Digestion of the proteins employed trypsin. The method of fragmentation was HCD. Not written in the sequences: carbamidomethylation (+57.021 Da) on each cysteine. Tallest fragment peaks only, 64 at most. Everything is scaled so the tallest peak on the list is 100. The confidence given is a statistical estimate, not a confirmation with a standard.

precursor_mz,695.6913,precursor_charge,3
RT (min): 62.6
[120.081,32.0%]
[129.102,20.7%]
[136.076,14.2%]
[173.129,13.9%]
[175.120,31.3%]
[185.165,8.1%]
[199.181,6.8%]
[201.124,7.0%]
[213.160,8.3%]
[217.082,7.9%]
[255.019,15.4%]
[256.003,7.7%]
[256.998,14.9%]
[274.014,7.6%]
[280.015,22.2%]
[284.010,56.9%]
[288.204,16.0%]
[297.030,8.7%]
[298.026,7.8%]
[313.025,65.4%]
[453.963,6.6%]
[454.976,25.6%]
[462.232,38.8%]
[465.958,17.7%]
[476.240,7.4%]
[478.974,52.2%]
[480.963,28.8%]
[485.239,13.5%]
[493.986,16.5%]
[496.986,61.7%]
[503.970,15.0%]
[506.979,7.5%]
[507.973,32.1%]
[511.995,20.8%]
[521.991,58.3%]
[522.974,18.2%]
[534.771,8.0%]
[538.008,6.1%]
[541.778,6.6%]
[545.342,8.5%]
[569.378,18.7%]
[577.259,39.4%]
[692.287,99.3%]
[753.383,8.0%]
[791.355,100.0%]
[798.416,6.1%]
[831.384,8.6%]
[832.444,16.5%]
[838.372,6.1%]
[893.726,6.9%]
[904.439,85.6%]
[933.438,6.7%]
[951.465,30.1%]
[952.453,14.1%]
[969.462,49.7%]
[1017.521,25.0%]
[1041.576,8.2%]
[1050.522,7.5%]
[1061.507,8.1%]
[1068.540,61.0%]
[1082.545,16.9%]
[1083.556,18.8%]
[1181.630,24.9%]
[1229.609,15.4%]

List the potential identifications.
[Acetyl]-SPHYLLSEVILVDDASER
Match confidence: confident, 99%

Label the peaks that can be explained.
136.076: imm(Y)
173.129: internal LS-CO
175.120: y1
185.165: internal VI-CO
201.124: internal LS
213.160: internal VI
217.082: internal SE
462.232: y4
485.239: b8 2+
534.771: b9 2+
577.259: y5
692.287: y6
791.355: y7
904.439: y8
951.465: b8-H2O
969.462: b8
1017.521: y9
1050.522: b9-H2O
1068.540: b9
1181.630: b10

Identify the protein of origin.
Polypeptide N-acetylgalactosaminyltransferase 13 (GALNT13, Q8IUC8), residues 142 to 159.

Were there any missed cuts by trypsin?
None.

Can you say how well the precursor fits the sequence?
The error is +4.5 ppm, given a calculated m/z of 695.6881.